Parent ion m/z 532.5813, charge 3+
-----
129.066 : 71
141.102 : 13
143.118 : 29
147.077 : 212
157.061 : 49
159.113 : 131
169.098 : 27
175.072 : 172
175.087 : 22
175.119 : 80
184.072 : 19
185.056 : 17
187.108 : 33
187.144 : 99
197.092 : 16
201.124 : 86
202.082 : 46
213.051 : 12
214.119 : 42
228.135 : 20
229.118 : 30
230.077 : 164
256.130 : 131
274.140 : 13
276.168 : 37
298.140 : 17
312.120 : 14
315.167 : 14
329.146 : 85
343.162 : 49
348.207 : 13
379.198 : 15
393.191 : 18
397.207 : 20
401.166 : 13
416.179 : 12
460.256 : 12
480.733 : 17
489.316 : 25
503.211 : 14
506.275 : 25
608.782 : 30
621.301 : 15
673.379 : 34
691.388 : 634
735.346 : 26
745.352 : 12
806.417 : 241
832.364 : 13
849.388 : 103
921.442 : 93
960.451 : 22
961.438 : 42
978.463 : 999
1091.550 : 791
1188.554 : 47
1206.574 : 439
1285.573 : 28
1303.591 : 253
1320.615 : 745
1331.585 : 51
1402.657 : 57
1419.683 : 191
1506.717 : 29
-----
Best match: unassigned
Precursor neutral mass: 1594.722 Da

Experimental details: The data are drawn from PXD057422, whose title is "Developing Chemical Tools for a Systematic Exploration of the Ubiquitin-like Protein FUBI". Derived from Homo sapiens. The sample: strain: HEK293T; material: cell lysate pulldown; extract: neutravidin affinity pulldown. Proteins were cut into peptides with trypsin. The instrument in this experiment was Orbitrap Exploris 480. Peaks come from MaxQuant's processed lists, in which most multiply charged fragments are given as 1+.